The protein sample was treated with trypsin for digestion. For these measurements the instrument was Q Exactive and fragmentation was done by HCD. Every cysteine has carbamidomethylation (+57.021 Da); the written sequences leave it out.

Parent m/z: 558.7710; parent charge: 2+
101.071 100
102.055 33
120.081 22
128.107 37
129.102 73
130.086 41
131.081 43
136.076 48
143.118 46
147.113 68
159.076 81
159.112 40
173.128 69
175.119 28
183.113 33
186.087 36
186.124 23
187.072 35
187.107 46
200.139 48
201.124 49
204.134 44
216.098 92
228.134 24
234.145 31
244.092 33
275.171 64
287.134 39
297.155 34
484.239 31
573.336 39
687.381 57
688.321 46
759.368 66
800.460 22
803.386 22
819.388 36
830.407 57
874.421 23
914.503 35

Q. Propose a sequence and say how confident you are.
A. TGQAAGFSYSK (99%)

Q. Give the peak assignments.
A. 101.071 (immonium Q), 120.081 (immonium F), 129.102 (y1-H2O), 130.086 (y1-NH3), 131.081 (a2), 136.076 (immonium Y), 147.113 (y1), 159.076 (b2), 234.145 (y2), 287.134 (b3), 484.239 (y4), 688.321 (y6), 759.368 (y7), 830.407 (y8)

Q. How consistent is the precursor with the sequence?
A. The computed m/z is 558.7696; the error is therefore +2.4 ppm.

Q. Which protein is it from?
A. Cytochrome c domain-containing protein (D9Q98_002871, A0A9D4YZP3), residues 49 to 59.

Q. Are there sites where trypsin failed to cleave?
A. No site was missed.